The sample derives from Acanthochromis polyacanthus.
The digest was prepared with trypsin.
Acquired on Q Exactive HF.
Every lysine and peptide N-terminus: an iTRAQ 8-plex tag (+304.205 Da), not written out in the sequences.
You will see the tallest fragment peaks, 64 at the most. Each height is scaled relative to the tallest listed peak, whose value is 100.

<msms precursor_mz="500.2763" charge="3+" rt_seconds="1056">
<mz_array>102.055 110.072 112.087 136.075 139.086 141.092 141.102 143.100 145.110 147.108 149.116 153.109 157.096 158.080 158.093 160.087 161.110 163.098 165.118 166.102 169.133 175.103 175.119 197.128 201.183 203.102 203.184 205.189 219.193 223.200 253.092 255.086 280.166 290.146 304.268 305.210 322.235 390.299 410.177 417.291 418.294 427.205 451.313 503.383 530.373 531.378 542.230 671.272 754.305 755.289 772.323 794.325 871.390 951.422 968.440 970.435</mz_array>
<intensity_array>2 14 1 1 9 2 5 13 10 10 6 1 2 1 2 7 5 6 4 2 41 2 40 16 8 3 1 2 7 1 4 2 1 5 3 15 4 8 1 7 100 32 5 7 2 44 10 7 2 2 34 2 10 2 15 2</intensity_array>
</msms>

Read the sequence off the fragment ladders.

Precursor m/z 500.2763, charge 3+, neutral mass 1497.807 Da.

We read the y series from the C-terminus, starting from water plus a proton (19.018):
y1 175.119: +156.101 = R
y2 290.146: +115.027 = D
y3 427.205: +137.059 = H
y4 542.230: +115.025 = D
y5 671.272: +129.042 = E
y6 772.323: +101.051 = T
y7 871.390: +99.067 = V
y8 968.440: +97.050 = P
From the last y ion up to MH+: 530.37 = perhaps L/I + L/I, after taking off the terminal +304.21

b series, N-terminal end first, starting from the mass of a proton (1.007):
b1 418.294: +417.287 = L/I with the terminal +304.21
b2 531.378: +113.084 = L/I

matched_peptide = LIPVTEDHDR; calculated_mass = 1497.809 Da. The ladders do not distinguish L from I.

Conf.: confident, 99%
What each peak is:
ion	m/z
immonium E	102.055
immonium H	110.072
immonium R-NH3	112.087
y1-NH3	158.093
internal-PV-CO	169.133
y1	175.119
internal-PV	197.128
internal-DH	253.092
y2	290.146
tag ion	305.210
a1	390.299
y3-NH3	410.177
b1	418.294
y3	427.205
a2	503.383
b2	531.378
y4	542.230
y5	671.272
y6-H2O	754.305
y6-NH3	755.289
y6	772.323
y7	871.390
y8-NH3	951.422
y8	968.440